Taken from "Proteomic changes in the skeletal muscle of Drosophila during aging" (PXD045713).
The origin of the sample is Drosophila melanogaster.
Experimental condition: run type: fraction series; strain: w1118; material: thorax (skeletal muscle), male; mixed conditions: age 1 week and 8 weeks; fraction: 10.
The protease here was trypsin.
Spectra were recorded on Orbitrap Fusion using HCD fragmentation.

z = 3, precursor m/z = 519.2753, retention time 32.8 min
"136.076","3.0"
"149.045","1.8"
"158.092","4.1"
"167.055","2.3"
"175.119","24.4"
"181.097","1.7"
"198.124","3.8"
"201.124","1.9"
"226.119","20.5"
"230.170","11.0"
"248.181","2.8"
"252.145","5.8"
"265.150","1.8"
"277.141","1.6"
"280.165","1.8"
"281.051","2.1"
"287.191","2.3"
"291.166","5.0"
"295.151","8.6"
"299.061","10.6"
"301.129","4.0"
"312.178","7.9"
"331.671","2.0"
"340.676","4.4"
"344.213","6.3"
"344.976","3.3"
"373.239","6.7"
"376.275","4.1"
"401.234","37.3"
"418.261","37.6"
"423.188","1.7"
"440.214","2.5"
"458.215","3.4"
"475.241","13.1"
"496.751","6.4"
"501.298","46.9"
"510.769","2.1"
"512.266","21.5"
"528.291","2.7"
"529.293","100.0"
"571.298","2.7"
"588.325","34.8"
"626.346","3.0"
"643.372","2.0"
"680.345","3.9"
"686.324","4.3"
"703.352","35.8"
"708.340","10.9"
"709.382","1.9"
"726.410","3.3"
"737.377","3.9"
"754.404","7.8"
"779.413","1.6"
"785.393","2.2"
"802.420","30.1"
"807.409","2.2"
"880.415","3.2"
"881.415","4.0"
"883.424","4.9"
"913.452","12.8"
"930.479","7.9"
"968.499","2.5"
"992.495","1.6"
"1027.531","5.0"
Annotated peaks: [(529.293, "b4"), (501.298, "a4"), (401.234, "b3"), (703.352, "y5"), (588.325, "y4"), (802.420, "y6"), (175.119, "y1"), (512.266, "b4-NH3"), (226.119, "internal QP"), (475.241, "y3"), (913.452, "y7-NH3"), (230.170, "whole tag"), (295.151, "y2-NH3"), (312.178, "y2"), (930.479, "y7"), (754.404, "b6"), (373.239, "a3"), (344.213, "b2"), (1027.531, "y8"), (686.324, "y5-NH3"), (158.092, "y1-NH3"), (301.129, "internal YH"), (737.377, "b6-NH3"), (198.124, "internal QP-CO"), (458.215, "y3-NH3"), (726.410, "a6"), (136.076, "imm Y"), (626.346, "b5"), (571.298, "y4-NH3"), (968.499, "b8"), (440.214, "internal PQVD"), (287.191, "b1"), (785.393, "y6-NH3")]
Candidates, best first:
1. (+229.16)-GGGQPQVDLYHR (99%)
Mods: a TMT 6/10/11-plex tag on the N-terminus
Molecular formula: C65[13C]4H107N20[15N]O20
Calculated monoisotopic mass: 1554.8106 Da
Precursor error: -4.2 ppm
Cleavages seen: 11 of 11
Observed mass: 1554.804 Da